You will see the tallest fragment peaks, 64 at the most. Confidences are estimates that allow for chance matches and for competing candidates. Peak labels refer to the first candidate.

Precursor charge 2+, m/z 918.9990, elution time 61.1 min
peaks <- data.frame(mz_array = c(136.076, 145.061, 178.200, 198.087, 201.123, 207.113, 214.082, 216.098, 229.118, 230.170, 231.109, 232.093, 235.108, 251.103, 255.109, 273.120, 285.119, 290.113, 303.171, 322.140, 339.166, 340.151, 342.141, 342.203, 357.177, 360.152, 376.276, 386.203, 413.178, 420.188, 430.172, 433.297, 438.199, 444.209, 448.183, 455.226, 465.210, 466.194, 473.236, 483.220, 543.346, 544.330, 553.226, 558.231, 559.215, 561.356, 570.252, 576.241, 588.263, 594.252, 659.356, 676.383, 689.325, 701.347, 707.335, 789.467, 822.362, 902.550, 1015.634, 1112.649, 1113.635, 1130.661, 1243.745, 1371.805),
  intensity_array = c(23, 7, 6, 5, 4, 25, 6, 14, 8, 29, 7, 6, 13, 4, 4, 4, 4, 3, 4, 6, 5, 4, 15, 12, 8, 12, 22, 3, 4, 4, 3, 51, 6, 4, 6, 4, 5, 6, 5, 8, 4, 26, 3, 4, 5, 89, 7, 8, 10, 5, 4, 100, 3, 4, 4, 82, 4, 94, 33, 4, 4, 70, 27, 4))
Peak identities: 376.276 (y1 +K[+229.1629]), 433.297 (y2 +G), 561.356 (y3 +Q), 676.383 (y4 +D), 789.467 (y5 +I), 902.550 (y6 +L), 1015.634 (y7 +I), 1130.661 (y8 +D), 1243.745 (y9 +I), 1371.805 (y10 +Q), 235.108 (b2 +AY), 322.140 (b3 +S), 466.194 (b5 +GS), 594.252 (b6 +Q), 707.335 (b7 +I), 822.362 (b8 +D), 543.346 (y3-H2O), 544.330 (y3-NH3), 659.356 (y4-NH3), 1112.649 (y8-H2O), 1113.635 (y8-NH3), 448.183 (b5-H2O), 576.241 (b6-H2O), 689.325 (b7-H2O), 207.113 (a2), 438.199 (a5), 145.061 (int SG), 198.087 (int SQ-H2O), 201.123 (int ID-CO), 214.082 (int SGS-H2O), 216.098 (int SQ), 229.118 (int ID), 232.093 (int SGS), 251.103 (int YS), 255.109 (int GSQ-H2O), 273.120 (int GSQ), 342.203 (int IDI), 357.177 (int QID), 360.152 (int SGSQ), 386.203 (int GSQI), 444.209 (int SQID), 136.076 (imm(Y)), 230.170 (whole tag)
Suggested sequence: AYSGSQIDILIDQGK[+229.1629] [0.99]
Mods: a TMT 6/10/11-plex tag on K15
Elemental formula: C78[13C]4H134N19[15N]O27
Monoisotopic mass: 1835.9832 Da
Intensity explained: 88%
Backbone bonds with an ion: 12 of 14
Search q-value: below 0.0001

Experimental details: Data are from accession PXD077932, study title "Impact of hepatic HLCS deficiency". The sample originates from Mus musculus. Recorded for this sample: run type: fraction series; material: liver; genotype: Hlcs floxed; time: 24 h fasted; tmt mix: eGFP-injected control and iCre-injected Hlcs liver knockout; fraction: 17. The peptides result from digestion with trypsin. The measurements used Orbitrap Fusion Lumos as the mass spectrometer and HCD for fragmentation.